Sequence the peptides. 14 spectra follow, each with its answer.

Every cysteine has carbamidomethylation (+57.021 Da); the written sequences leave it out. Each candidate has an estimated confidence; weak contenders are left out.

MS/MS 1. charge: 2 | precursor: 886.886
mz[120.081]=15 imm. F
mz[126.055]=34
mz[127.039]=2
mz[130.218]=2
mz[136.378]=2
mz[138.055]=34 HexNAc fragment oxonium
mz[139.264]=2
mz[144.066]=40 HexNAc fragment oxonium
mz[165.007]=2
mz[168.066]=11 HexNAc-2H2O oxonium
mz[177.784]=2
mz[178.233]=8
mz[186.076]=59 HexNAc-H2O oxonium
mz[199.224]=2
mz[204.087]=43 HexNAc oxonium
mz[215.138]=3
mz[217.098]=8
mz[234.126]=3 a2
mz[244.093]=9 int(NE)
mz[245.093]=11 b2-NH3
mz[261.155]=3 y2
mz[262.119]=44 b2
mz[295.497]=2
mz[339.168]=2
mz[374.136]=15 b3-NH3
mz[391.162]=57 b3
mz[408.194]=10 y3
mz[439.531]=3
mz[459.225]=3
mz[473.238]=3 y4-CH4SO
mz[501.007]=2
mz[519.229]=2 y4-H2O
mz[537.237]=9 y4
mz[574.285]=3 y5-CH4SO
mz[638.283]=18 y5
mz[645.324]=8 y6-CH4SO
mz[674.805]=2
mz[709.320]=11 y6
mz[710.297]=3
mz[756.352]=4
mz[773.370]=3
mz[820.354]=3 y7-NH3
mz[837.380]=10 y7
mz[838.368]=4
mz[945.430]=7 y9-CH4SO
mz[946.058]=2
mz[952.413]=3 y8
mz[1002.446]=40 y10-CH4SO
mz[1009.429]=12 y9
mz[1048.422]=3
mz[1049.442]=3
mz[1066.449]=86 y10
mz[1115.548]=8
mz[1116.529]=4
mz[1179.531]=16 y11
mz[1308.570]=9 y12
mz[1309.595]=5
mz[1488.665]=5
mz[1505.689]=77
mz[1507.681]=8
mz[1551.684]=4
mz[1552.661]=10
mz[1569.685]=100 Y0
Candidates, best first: {"FNEIGGDQAT(O-HexNAc1)EM(ox)NK": "high"}
Cleavages seen: 11 of 13

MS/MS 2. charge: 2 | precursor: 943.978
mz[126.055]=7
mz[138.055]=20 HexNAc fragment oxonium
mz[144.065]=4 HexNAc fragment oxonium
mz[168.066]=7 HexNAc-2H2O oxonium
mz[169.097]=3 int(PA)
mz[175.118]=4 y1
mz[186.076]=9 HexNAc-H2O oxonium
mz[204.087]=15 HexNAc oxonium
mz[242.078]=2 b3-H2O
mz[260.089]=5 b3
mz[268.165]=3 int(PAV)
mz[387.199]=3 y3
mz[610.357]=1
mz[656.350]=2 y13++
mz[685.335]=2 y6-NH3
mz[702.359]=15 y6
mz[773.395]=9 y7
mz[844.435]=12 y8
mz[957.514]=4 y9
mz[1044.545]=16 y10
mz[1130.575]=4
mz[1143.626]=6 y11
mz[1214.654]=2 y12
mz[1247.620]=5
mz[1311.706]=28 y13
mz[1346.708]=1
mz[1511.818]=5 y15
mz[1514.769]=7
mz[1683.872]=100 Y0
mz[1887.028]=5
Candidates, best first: {"GDSLPAVSLAAPFAPDR with O-linked sugar of composition HexNAc1 (+203.079 Da) (unlocalised)": "high"}

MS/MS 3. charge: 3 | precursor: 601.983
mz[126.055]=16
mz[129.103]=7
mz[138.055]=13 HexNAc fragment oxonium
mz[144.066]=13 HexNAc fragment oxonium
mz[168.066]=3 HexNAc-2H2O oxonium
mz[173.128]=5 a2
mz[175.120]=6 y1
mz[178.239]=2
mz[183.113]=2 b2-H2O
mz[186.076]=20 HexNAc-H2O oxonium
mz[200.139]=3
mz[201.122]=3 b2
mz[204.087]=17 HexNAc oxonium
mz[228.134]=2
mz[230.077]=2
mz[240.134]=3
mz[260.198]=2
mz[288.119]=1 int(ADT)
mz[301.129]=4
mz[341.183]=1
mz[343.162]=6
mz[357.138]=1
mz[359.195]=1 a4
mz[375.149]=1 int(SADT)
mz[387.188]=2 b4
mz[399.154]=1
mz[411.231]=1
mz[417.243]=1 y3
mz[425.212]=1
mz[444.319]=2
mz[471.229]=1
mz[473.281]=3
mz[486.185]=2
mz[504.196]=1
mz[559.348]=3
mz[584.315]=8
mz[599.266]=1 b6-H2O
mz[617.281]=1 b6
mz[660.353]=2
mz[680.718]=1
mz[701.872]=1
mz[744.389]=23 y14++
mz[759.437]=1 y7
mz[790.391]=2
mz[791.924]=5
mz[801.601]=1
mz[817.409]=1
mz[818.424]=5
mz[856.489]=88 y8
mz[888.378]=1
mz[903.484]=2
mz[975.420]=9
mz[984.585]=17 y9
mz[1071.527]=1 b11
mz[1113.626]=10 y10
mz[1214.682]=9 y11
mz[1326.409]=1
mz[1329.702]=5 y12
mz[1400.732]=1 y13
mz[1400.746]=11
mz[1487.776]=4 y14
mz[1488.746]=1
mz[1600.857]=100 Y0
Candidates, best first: {"ISADTEKPSAAIIER, carrying O-linked sugar of composition HexNAc1 (+203.079 Da) at an undetermined site": "high"}

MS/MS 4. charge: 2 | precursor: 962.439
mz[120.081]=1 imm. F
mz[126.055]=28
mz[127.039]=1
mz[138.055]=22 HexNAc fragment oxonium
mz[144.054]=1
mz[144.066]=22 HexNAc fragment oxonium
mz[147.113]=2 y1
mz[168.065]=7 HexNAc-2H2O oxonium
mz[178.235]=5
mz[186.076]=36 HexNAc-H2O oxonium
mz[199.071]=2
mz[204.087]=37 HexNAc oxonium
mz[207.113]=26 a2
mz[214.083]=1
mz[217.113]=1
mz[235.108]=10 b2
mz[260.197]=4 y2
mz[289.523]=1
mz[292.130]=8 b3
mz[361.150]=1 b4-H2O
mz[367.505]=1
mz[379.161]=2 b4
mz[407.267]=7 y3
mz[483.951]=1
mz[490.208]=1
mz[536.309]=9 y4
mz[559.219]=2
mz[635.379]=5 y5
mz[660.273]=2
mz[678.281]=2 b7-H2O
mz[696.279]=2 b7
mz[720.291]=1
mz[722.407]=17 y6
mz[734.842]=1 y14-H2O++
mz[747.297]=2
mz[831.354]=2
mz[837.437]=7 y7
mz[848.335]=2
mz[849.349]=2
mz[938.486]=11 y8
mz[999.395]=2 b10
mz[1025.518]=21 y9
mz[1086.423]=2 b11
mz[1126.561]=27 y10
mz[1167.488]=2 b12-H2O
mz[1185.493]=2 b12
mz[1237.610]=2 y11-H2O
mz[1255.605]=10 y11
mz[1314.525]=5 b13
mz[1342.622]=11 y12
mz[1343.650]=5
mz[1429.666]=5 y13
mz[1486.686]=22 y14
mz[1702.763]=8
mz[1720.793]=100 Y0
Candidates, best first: {"SFGSSETSTDSVEFIK plus O-linked sugar of composition HexNAc1 (+203.079 Da), site not determined": "high"}

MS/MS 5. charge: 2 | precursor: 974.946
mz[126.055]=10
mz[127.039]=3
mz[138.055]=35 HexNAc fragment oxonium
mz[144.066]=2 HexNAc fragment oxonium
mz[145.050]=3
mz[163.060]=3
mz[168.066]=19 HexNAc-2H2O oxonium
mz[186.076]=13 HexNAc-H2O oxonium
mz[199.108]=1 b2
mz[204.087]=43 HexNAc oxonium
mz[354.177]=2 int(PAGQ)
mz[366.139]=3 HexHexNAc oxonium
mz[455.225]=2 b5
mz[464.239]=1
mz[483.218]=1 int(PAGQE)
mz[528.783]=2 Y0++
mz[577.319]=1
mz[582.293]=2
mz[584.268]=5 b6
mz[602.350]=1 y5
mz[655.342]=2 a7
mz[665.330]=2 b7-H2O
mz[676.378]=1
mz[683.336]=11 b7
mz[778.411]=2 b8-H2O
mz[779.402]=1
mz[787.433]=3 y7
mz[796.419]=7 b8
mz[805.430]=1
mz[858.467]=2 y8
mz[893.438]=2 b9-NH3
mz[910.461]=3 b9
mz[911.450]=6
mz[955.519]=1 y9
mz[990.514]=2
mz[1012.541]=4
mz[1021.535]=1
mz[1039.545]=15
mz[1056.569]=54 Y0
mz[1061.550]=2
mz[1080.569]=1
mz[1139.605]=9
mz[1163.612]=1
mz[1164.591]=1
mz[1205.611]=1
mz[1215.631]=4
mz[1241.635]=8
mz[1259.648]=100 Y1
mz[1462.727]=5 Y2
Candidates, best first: {"TPAGQEVLN(HexNAc2Hex3)K": "high"}
Cleavages seen: 8 of 9

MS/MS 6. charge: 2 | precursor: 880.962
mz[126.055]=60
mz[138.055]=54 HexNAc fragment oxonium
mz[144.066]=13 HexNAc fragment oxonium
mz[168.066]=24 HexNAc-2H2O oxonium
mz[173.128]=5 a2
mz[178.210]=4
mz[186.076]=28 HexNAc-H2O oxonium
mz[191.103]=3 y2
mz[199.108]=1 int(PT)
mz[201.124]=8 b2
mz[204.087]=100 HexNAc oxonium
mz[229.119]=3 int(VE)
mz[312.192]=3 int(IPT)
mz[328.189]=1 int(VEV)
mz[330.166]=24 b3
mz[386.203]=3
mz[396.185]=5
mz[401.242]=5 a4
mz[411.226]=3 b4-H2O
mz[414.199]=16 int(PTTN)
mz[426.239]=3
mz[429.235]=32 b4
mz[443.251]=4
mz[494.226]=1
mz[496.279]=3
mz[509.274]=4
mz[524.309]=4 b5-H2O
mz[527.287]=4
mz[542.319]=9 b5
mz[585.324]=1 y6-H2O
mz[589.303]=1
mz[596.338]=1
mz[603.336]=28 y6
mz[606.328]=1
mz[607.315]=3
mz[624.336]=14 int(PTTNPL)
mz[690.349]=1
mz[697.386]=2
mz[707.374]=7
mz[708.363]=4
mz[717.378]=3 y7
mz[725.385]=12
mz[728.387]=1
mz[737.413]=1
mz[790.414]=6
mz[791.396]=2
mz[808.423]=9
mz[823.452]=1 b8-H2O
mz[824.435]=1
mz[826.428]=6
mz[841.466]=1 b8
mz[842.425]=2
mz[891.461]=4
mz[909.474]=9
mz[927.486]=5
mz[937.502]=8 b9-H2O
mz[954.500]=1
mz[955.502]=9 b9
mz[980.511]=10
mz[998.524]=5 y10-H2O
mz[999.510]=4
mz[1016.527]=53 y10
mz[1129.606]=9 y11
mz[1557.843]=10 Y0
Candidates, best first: {"TVEVIPTTNPLTTTA plus O-linked sugar of composition HexNAc1 (+203.079 Da), site not determined": "high"}

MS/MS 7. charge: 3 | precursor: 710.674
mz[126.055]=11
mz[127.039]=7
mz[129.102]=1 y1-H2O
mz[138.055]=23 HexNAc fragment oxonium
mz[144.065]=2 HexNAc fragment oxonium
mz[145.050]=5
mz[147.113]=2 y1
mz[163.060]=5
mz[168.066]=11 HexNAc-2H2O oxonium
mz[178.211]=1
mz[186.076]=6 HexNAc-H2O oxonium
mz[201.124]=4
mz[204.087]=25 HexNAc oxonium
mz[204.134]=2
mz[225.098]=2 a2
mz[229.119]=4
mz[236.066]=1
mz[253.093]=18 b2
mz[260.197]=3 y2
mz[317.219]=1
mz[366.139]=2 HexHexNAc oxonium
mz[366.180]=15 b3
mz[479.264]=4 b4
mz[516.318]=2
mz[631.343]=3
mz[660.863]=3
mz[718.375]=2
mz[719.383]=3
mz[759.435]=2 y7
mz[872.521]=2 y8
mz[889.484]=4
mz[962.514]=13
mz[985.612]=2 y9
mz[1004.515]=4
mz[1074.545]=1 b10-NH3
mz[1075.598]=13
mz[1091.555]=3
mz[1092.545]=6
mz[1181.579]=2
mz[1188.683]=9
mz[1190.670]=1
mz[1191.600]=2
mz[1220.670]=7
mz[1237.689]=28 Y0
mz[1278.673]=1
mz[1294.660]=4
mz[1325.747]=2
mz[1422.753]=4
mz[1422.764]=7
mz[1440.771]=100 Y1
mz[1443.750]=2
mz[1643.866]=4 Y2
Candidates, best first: {"DHLIGN(HexNAc2Hex3)NTLLK": "high"}
Cleavages seen: 5 of 10

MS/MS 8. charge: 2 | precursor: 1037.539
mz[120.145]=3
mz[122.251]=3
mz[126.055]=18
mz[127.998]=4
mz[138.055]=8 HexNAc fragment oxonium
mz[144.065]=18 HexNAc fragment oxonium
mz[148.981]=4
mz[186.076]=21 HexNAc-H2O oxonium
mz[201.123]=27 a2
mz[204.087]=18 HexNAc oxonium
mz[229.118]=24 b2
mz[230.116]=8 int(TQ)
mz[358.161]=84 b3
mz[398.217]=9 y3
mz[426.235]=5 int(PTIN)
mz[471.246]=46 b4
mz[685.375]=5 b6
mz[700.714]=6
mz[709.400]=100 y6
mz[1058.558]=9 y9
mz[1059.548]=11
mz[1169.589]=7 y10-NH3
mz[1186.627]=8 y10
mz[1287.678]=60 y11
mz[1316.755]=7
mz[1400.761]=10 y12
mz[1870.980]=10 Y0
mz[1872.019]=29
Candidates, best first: {"DIEIITQSYVPTINHK and O-linked sugar of composition HexNAc1 (+203.079 Da), position not fixed by the fragments": "high"}

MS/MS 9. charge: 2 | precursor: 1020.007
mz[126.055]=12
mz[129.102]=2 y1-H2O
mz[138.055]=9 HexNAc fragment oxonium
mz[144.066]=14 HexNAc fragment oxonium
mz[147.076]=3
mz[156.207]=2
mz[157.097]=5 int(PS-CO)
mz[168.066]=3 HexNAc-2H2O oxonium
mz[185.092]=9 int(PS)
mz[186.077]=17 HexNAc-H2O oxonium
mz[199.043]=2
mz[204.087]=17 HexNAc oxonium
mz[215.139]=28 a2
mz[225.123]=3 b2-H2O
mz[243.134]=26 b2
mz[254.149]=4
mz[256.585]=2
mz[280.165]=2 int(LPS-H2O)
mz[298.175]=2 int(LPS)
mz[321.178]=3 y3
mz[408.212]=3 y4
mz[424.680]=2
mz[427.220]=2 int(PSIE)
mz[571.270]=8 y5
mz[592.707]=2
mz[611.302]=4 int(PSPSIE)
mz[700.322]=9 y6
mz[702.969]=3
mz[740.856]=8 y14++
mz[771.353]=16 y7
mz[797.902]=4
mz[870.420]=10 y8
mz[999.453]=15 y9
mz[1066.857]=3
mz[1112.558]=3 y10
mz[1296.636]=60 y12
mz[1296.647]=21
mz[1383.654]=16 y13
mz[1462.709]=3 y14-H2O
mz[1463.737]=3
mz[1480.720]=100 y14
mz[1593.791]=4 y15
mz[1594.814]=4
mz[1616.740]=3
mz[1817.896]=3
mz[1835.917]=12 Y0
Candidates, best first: {"EILPSPSIEVAEYSSSK plus O-linked sugar of composition HexNAc1 (+203.079 Da), site not determined": "high"}

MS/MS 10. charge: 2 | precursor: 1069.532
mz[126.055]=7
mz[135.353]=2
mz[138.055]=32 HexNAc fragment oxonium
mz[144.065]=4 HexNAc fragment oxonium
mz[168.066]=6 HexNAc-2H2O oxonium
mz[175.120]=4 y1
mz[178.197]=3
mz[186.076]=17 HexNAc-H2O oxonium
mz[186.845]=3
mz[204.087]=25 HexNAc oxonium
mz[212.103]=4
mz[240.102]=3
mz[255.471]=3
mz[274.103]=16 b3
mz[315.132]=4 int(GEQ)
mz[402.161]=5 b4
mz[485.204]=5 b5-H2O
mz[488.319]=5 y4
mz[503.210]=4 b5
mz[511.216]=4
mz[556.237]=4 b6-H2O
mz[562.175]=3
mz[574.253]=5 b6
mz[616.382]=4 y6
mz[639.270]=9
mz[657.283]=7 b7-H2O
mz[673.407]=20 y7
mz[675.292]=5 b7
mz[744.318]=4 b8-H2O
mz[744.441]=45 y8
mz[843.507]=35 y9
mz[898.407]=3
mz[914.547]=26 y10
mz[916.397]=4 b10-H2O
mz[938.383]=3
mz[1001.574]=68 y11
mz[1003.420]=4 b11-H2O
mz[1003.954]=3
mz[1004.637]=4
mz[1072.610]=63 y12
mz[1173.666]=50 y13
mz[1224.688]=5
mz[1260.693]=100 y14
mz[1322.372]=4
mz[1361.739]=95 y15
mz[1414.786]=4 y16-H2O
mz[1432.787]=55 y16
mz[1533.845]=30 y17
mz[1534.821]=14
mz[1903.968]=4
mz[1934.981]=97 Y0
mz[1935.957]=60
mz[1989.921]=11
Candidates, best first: {"SGEQTATSTASAVAGGATVLR and O-linked sugar of composition HexNAc1 (+203.079 Da), position not fixed by the fragments": "high"}

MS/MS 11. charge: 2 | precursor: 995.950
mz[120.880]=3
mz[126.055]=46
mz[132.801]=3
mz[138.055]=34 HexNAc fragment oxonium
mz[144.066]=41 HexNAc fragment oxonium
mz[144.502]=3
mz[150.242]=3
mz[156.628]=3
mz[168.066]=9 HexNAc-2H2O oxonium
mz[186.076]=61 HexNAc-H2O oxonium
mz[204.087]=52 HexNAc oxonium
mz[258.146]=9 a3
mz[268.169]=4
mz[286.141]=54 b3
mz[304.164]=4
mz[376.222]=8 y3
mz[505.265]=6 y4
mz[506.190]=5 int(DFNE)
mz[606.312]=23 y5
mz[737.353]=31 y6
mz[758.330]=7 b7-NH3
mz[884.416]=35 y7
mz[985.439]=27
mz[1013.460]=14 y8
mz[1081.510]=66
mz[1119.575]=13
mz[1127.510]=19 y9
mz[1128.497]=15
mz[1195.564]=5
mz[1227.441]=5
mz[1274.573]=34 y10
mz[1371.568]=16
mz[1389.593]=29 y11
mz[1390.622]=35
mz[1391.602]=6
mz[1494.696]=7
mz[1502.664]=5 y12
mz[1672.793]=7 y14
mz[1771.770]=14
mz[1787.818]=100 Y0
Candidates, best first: {"DGLIDFNEFMTETQK + O-linked sugar of composition HexNAc1 (+203.079 Da) (site open)": "high"}

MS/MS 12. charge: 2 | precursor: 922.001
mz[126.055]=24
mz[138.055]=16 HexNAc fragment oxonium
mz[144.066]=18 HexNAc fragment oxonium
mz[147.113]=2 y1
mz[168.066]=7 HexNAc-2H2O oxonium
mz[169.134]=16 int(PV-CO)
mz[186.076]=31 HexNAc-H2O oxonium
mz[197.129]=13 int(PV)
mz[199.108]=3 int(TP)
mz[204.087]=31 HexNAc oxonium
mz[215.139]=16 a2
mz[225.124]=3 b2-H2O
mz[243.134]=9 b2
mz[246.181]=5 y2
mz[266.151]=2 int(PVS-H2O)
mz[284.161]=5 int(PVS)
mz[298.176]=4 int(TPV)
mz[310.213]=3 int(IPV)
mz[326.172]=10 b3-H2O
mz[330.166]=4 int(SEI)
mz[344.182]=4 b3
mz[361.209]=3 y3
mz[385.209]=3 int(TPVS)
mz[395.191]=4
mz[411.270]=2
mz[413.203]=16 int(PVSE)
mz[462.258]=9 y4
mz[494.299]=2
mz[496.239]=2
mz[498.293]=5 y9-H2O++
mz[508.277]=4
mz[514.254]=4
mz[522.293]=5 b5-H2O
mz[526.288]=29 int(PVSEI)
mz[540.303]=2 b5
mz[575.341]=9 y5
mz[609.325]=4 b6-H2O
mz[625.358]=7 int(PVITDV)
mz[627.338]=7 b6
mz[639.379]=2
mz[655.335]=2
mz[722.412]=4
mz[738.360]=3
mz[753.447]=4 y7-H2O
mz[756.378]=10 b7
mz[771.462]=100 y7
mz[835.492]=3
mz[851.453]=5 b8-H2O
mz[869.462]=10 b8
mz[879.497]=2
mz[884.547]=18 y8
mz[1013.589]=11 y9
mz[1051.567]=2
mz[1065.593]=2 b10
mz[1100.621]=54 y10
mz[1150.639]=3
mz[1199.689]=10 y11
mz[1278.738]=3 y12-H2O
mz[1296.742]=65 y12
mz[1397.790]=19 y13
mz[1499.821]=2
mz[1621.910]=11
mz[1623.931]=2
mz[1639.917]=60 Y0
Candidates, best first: {"EITPVSEIPVITDVK with O-linked sugar of composition HexNAc1 (+203.079 Da); the site is not settled": "high"}

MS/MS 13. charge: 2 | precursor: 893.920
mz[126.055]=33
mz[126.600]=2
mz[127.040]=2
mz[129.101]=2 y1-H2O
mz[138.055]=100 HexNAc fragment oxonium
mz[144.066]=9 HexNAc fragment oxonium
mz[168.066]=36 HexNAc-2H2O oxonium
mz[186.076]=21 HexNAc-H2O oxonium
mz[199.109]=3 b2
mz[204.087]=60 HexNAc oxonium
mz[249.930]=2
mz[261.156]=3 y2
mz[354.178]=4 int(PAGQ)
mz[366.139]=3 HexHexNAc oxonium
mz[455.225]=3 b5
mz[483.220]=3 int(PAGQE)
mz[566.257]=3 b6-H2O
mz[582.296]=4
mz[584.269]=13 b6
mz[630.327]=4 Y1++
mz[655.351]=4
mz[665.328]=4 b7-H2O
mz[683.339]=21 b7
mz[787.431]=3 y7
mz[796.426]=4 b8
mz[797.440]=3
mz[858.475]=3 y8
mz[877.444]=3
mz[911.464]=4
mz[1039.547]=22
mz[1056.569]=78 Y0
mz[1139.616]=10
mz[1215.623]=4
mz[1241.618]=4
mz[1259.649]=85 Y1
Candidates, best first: {"TPAGQEVLN(HexNAc2Hex2)K": "high"}
Cleavages seen: 6 of 9

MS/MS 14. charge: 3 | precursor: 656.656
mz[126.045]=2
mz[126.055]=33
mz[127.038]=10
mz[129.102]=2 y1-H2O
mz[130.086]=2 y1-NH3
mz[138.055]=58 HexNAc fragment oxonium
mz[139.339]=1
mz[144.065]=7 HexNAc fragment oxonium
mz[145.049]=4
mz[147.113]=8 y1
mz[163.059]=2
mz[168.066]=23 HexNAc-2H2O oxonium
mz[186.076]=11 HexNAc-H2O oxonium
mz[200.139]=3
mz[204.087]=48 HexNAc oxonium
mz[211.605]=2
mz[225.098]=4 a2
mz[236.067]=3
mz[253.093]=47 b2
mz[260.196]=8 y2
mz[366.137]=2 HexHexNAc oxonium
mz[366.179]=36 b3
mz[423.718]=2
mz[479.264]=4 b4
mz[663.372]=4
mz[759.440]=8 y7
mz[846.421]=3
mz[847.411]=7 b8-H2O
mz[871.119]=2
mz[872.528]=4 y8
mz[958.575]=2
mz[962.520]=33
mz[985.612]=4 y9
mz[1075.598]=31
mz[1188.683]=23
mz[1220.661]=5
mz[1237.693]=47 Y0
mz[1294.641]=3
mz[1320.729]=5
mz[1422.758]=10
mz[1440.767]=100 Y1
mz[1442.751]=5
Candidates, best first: {"DHLIGN(HexNAc2Hex2)NTLLK": "high"}
Cleavages seen: 5 of 10

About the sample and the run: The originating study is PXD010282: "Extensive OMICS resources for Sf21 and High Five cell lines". The study's record names Spodoptera frugiperda and Trichoplusia ni. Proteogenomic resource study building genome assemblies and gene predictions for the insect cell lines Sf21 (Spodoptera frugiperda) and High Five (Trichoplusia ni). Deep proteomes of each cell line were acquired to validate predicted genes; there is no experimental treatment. Protein cleavage by trypsin. The software merged each recognised isotope cluster into one peak at charge 1.